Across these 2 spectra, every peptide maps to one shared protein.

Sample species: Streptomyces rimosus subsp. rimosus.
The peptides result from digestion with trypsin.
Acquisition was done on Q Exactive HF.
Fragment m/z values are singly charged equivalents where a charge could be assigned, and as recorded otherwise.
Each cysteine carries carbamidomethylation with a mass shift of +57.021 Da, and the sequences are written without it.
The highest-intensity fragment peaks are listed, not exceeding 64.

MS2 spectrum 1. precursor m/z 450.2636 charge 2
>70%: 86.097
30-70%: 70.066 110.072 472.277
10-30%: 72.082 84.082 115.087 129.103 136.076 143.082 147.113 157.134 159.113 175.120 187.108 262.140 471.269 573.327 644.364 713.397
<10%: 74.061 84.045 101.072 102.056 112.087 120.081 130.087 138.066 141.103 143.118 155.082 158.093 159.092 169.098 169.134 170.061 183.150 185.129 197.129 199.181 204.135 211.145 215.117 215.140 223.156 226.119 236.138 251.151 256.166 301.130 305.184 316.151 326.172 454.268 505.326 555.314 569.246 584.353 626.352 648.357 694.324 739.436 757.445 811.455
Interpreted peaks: y1 (147.11); y2 (262.14); y4 (472.28); y5 (573.33); y6 (644.36); y7 (757.45); b2 (143.08); b3 (256.17); y1-H2O (129.10); y1-NH3 (130.09); y4-H2O (454.27); y5-H2O (555.31); y6-H2O (626.35); y7-H2O (739.44); y8-NH3 (811.46); a2 (115.09); internal AL-CO (157.13); internal PI-CO (183.15); internal AL (185.13); internal PI (211.15); internal PID (326.17); immonium P (70.07); immonium T (74.06); immonium K-NH3 (84.08); immonium L/I (86.10)
Putative peptide: AALATPIDK [high]

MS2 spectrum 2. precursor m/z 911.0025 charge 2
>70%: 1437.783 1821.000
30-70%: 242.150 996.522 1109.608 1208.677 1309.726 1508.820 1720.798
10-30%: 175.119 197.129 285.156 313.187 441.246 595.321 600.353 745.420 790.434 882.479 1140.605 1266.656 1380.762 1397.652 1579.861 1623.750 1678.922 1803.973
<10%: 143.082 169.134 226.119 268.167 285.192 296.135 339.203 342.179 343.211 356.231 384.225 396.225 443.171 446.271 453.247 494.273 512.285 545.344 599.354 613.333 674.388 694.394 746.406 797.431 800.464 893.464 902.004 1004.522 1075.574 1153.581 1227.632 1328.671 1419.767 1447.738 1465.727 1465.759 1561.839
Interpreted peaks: y1 (175.12); y4 (446.27); y5 (545.34); y6 (674.39); y7 (745.42); y8 (882.48); y9 (996.52); y10 (1109.61); y11 (1208.68); y12 (1309.73); y13 (1380.76); y14 (1437.78); y15 (1508.82); y16 (1579.86); y16++ (790.43); y17 (1678.92); b2 (143.08); b3 (242.15); b4 (313.19); b5 (384.23); b6 (441.25); b7 (512.29); b8 (613.33); y14-H2O (1419.77); y15-NH3++ (746.41); y16-H2O (1561.84); b7-H2O (494.27); b8-H2O (595.32); b9-H2O (694.39); a4 (285.19); a5 (356.23); p-H2O++ (902.00); p (1821.00)
Putative peptide: AAVAAGATVLNHAEVTGLR [high]

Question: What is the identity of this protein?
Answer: Aerobic glycerol-3-phosphate dehydrogenase (glpD2, A0ABY3ZA67).

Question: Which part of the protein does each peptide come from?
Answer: AAVAAGATVLNHAEVTGLR (194-212), AALATPIDK (280-288).

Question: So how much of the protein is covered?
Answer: Coverage: 28 of 536 residues, 5%.